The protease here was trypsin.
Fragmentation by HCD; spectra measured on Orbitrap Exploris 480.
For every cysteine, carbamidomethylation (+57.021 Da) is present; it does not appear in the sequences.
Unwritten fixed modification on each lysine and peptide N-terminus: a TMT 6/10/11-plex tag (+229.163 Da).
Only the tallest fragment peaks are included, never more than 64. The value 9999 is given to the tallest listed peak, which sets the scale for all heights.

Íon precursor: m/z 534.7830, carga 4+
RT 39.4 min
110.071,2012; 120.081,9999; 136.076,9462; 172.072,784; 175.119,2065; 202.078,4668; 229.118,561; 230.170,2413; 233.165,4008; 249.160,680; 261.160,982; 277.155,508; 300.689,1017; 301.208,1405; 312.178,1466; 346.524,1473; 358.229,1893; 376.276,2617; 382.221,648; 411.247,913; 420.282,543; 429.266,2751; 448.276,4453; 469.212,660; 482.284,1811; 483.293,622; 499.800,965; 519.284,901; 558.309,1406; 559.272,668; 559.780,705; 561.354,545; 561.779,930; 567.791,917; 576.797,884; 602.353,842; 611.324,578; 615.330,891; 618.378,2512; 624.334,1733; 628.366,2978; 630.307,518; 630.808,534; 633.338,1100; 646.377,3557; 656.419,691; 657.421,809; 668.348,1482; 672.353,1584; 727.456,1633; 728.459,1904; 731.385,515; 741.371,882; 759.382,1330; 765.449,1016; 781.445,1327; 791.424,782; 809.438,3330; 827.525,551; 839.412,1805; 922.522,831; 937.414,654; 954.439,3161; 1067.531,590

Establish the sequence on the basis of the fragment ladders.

Converting the precursor at m/z 534.7830 (4+) to neutral mass gives 2135.103 Da.

Reading from the C-terminal end, the y series starts at water plus a proton (19.018):
y1 175.119: +156.101 = R
y2 312.178: +137.059 = H
y3 411.247: +99.069 = V
y4 482.284: +71.037 = A
y5 611.324: +129.040 = E
y6 668.348: +57.024 = G
y8 839.412: +171.064 = a gap that may be G + N (this step gives no order)
y9 954.439: +115.027 = D
y10 1067.531: +113.092 = L/I
What remains between the final y ion and the whole peptide (MH+)? 1068.58 = an unresolved gap

b series (read from the N-terminus; start 1.007, a proton):
b1 301.208: +300.201 = A with the terminal +229.16
b2 448.276: +147.068 = F
b4 646.377: +198.101 = a gap that may be P + T (this step gives no order)
b5 809.438: +163.061 = Y
b6 922.522: +113.084 = L/I

From b 922.522, y 1067.531 and the neutral mass: 147.06 = F

Result: AF[198.101 Da]YLFLD[171.064 Da]GEAVHR, incomplete where a mass is shown. Leu and Ile weigh the same, so both are written L.

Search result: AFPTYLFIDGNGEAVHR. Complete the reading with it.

PT accounts for the 198.101 gap (calc. 198.100).
GN accounts for the 171.064 gap (calc. 171.064).
Peptide mass: 2135.100 Da (calculated).

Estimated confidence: secure
Fragment ions: 110.071 (imm H) | 120.081 (imm F) | 136.076 (imm Y) | 172.072 (int. GN) | 175.119 (y1) | 229.118 (int. ID) | 230.170 (intact tag) | 233.165 (int. LF-CO) | 249.160 (int. YL-CO) | 261.160 (int. LF) | 277.155 (int. YL) | 301.208 (b1) | 312.178 (y2) | 411.247 (y3) | 420.282 (a2) | 448.276 (b2) | 469.212 (y9-NH3(2+)) | 482.284 (y4) | 611.324 (y5) | 618.378 (a4) | 628.366 (b4-H2O) | 646.377 (b4) | 668.348 (y6) | 781.445 (a5) | 791.424 (b5-H2O) | 809.438 (b5) | 839.412 (y8) | 922.522 (b6) | 937.414 (y9-NH3) | 954.439 (y9) | 1067.531 (y10)